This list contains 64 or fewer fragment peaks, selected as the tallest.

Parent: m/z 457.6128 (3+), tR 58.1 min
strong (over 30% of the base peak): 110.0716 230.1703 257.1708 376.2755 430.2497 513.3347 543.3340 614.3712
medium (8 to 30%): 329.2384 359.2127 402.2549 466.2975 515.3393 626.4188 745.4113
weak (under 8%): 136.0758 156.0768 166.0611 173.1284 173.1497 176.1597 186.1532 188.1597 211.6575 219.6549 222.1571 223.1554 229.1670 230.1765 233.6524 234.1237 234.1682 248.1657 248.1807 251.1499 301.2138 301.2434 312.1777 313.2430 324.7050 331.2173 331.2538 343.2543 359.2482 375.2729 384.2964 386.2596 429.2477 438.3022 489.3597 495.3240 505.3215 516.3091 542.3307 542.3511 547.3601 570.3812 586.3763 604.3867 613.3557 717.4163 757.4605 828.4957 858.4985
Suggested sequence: [+229.1629]-EAIAMLHK[+229.1629]
Posterior probability: 99%
Alternative assignments: n/a
PTMs: a TMT 6/10/11-plex tag on the N-terminus and a TMT 6/10/11-plex tag on K8 | Formula: C56[13C]8H109N13[15N]2O15S | Calculated monoisotopic mass: 1369.8157 Da | Matched intensity: 81% | Protein match: Cohesin subunit SA-2 (STAG2, Q8N3U4) | Location: 968-975 | Species: Homo sapiens | Neutral mass: 1369.817 Da | Order taken from the database: none
Interpreted peaks: 110.0716: Imm-H | 223.1554: internal LH-CO | 230.1703: whole tag | 251.1499: internal LH | 257.1708: y2^2 | 331.2173: a1 | 359.2127: b1 | 359.2482: y1-NH3 | 376.2755: y1 | 402.2549: a2 | 430.2497: b2 | 495.3240: y2-H2O | 513.3347: y2 | 515.3393: a3 | 543.3340: b3 | 586.3763: a4 | 614.3712: b4 | 626.4188: y3 | 717.4163: a5 | 745.4113: b5 | 757.4605: y4 | 828.4957: y5 | 858.4985: b6

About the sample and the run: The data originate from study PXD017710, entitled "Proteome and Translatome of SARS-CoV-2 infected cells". The sample was sourced from Homo sapiens. Sample details: run type: fraction series; material: cells; fraction: 6. Digestion protease: trypsin. Fragmentation: HCD; instrument: Q Exactive HF.